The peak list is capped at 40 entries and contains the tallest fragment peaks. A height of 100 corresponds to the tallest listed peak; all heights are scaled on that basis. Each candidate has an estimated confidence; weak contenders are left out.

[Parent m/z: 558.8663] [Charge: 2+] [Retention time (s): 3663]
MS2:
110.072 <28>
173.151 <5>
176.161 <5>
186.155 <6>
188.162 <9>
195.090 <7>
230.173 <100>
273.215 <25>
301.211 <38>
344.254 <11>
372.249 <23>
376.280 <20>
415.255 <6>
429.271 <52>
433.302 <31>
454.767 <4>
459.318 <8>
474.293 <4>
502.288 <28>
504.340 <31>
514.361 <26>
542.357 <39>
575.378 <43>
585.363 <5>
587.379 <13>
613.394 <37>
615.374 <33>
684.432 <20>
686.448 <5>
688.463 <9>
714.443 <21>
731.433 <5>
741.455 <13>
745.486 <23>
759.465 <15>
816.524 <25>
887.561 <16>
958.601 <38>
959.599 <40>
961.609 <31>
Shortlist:
* (+229.16)-AAGIAAGK(+229.16) (prob. 99%)
Modifications: a TMT 6/10/11-plex tag on the N-terminus and a TMT 6/10/11-plex tag on K8
Chemical formula: C44[13C]8H91N11[15N]2O13
Theoretical neutral mass: 1115.7068 Da
Error: +10.0 ppm
Explained intensity: 63%
Cleavages seen: 7 of 7
From protein: Transposase (Dhaf_1931, B8FR56)
Location: 264-271
Species: Desulfitobacterium hafniense
Neutral mass: 1115.718 Da
Residues whose order the peaks leave open: none
Peak annotations: 230.173 is whole tag, 273.215 is a1+, 301.211 is b1+, 344.254 is a2+, 372.249 is b2+, 376.280 is y1+, 429.271 is b3+, 433.302 is y2+, 504.340 is y3+, 514.361 is a4+, 542.357 is b4+, 575.378 is y4+, 613.394 is b5+, 684.432 is b6+, 688.463 is y5+, 741.455 is b7+, 745.486 is y6+, 816.524 is y7+

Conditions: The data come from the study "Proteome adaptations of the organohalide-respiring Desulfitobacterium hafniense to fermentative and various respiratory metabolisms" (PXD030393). The sample originates from Desulfitobacterium hafniense DCB-2. Experimental condition: strain: DCB-2; material: cells; extract: OFF-Gel peptide fraction; fraction: 12. Enzymatic digestion was performed using trypsin. Precursors were fragmented using HCD; instrument: Orbitrap Fusion Lumos.